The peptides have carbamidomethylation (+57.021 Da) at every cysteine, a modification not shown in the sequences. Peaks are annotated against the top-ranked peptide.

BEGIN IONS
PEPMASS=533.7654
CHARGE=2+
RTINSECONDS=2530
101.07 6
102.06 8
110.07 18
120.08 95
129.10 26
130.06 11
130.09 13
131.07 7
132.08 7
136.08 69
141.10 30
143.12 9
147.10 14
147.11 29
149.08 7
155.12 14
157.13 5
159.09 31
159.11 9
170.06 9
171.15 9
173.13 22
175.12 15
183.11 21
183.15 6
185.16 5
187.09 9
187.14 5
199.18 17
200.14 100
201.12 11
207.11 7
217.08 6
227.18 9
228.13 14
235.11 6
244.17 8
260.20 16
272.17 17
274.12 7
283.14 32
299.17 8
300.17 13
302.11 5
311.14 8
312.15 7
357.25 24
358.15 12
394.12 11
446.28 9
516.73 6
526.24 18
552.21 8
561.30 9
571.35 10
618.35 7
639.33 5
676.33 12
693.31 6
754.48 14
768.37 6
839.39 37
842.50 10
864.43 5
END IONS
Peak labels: 200.14 (a2); 136.08 (imm. Y); 839.39 (y6); 159.09 (imm. W); 147.11 (y1); 129.10 (y1-H2O); 260.20 (y2); 228.13 (b2); 130.09 (y1-NH3); 676.33 (y5); 394.12 (int(YDD)); 446.28 (y3); 561.30 (y4)
Top hit: NIYDDWLK (0.99)
Modified residues: none | Calculated mass: 1065.5131 Da | Precursor mass error: +2.9 ppm | Share of listed intensity explained: 37% | Cleavages seen: 6 of 7 | Cleavage: one end was not made by the enzyme | Residues whose order the peaks leave open: N1-I2

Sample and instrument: Source species: Arabidopsis thaliana. The sample: material: anthers; time: flower stage 12-15; genotype: wild type; extract: anti-FLAG immunoprecipitation. Proteins were cut into peptides with trypsin. Instrument and fragmentation method: LTQ, HCD.